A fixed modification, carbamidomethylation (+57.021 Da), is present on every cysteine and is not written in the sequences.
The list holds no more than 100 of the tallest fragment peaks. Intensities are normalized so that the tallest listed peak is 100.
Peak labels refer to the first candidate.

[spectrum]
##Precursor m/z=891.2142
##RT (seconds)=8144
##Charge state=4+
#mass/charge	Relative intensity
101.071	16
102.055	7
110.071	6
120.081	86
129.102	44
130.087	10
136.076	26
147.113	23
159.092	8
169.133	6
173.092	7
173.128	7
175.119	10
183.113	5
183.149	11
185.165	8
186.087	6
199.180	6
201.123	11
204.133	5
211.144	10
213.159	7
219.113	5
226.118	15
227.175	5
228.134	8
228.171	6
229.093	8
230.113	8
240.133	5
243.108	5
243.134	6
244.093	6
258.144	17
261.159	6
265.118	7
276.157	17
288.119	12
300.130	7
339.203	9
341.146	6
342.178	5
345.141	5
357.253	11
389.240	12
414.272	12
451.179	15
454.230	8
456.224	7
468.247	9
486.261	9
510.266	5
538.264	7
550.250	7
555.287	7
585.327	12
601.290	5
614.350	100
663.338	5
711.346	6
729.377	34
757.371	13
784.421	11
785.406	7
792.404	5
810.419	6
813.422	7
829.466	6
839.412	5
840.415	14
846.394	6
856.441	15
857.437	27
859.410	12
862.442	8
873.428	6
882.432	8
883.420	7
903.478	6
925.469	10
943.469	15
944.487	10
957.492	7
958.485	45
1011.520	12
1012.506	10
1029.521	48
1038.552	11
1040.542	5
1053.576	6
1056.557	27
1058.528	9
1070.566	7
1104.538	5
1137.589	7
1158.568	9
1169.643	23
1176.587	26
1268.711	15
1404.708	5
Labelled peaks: y1 +K (147.113); y2 +E (276.157); y3 +I (389.240); y5 +PQ (614.350); y6 +D (729.377); y7 +Q (857.437); y8 +T (958.485); y9 +A (1029.521); y10 +F (1176.587); y12 +DL (1404.708); b2 +VK (228.171); b4 +EE (486.261); b5 +V (585.327); b7 +GD (757.371); b8 +V (856.441); b9 +S (943.469); b10 +I (1056.557); b11 +L (1169.643); b12 +V (1268.711); b15++ +NNA (784.421); y1-H2O (129.102); y1-NH3 (130.087); y2-H2O (258.144); y7-NH3 (840.415); y9-H2O (1011.520); b2-NH3 (211.144); b3-H2O (339.203); b4-H2O (468.247); b8-NH3 (839.412); b9-H2O (925.469); b10-H2O (1038.552); b18-NH3++ (903.478); b21-H2O++ (1070.566); int(TA) (173.092); int(SI-CO) (173.128); int(SI-H2O) (183.113); int(LV-CO) (185.165); int(NA) (186.087); int(IL-CO) (199.180); int(SI) (201.123); int(LV) (213.159); int(FA) (219.113); int(PQ) (226.118); int(IL) (227.175); int(AGV) (228.134); int(NN) (229.093); int(TQ) (230.113); int(NAG) (243.108); int(IE) (243.134); int(QD) (244.093); int(LF) (261.159); int(YT) (265.118); int(TAD) (288.119); int(NNA) (300.130); int(QDP) (341.146); int(NAGV) (342.178); int(TQD) (345.141); int(YTAD) (451.179); int(DPQI) (454.230); Imm-Q (101.071); Imm-E (102.055); Imm-F (120.081); Imm-Y (136.076)
Putative peptide: VKEEVGDVSILVNNAGVVYTADLFATQDPQIEK
Match confidence: 0.99
Molecular formula: C158H253N39O54
Calculated monoisotopic mass: 3560.8250 Da
Share of listed intensity explained: 78%
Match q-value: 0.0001
Protein match: Estradiol 17-beta-dehydrogenase 11 (Hsd17b11, Q9EQ06)
Position in protein: 107-139
Protein's organism: Mus musculus
Residues the ladder does not order: V1-K2, G6-D7, N13-A15, G16-A21, D22-L23, P29-Q30

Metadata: Species: Mus musculus. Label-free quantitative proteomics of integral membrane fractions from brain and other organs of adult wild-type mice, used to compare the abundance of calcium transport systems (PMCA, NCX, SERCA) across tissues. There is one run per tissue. Sample details: genotype: wild type; material: bladder; extract: integral membrane fraction (carbonate-extracted); time: adult. The peptides come from proteins digested with trypsin.